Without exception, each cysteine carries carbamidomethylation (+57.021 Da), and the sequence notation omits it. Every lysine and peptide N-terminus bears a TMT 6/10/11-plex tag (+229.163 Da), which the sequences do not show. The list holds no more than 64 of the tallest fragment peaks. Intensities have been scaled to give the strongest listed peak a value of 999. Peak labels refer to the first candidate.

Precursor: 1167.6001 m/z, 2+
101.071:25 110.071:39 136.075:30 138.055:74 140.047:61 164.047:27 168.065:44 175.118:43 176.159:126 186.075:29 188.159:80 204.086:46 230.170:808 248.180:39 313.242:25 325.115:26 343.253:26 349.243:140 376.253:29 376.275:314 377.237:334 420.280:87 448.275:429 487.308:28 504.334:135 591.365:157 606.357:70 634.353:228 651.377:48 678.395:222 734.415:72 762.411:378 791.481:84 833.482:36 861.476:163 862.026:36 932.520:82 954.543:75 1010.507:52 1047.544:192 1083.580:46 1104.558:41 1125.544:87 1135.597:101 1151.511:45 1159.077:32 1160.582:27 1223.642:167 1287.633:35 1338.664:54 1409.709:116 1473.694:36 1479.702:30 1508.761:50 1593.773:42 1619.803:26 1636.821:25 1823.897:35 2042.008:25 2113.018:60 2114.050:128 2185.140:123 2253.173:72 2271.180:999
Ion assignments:
376.275	y1
504.334	y2
591.365	y3
678.395	y4
791.481	y5
954.543	y6
1083.580	y7
1287.633	y9
1473.694	y11
377.237	b1
448.275	b2
634.353	b3
762.411	b4
861.476	b5
932.520	b6
1047.544	b7
1104.558	b8
487.308	y2-NH3
1223.642	y9-CH4SO
1338.664	y10-CH4SO
1409.709	y11-CH4SO
1479.702	b11-CH4SO
349.243	a1
420.280	a2
606.357	a3
734.415	a4
833.482	a5
1135.597	precursor-CH4SO++
1159.077	precursor-NH3++
101.071	immonium Q
136.075	immonium Y
230.170	tag ion
ID: FAWQVADGM(+15.99)EYLSSQK (confident)
Mods: oxidation on M9 | Calculated mass: 2333.1768 Da | Precursor mass error: +3.8 ppm | Intensity explained: 65% | Backbone bonds with an ion: 15 of 15 | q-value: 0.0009 | Stretches of unproven order: none

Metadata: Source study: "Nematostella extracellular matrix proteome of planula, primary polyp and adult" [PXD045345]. The sample was prepared from Nematostella vectensis. The sample: material: decellularized mesoglea (extracellular matrix). The proteins underwent trypsin digestion. Mass spectrometer used: Q Exactive.